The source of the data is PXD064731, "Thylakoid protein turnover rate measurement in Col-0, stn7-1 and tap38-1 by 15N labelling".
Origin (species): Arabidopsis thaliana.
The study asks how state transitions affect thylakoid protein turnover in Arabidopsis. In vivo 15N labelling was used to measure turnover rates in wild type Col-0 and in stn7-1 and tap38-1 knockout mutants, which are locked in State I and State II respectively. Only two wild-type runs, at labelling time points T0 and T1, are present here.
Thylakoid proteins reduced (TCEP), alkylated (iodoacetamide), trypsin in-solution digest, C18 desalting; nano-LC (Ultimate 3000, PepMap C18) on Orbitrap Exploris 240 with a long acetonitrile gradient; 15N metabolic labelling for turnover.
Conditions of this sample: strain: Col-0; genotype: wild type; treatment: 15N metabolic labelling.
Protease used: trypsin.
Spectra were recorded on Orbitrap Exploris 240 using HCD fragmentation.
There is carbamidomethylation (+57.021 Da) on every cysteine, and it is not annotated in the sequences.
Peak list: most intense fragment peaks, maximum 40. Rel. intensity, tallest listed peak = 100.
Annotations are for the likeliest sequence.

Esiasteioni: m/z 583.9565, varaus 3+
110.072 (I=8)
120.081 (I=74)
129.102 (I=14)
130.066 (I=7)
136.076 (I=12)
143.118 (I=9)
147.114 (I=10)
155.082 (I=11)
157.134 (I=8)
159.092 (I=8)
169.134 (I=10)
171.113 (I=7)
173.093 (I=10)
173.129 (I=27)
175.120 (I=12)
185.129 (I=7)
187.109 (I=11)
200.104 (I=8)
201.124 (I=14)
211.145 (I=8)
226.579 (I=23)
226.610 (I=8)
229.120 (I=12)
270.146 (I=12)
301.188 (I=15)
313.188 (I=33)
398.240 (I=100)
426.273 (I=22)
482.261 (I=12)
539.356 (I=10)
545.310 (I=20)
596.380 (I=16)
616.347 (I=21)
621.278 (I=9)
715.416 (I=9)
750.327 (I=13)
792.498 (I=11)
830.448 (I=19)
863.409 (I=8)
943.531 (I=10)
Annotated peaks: 175.120 [y1], 621.278 [y4], 750.327 [y5], 863.409 [y6], 201.124 [b2], 270.146 [b3-18], 173.129 [a2], 159.092 [imm(W)]
Leading candidate: SLSVGAAETALEEWMR
Reliability: good, 90%
Alternatives: none
Monoisotopic mass: 1748.8403 Da
Precursor mass error: +4.2 ppm
Intensity explained: 15%
Protein's organism: Arabidopsis thaliana
Order not shown by the fragments: S1-L2, S3-A10, E13-M15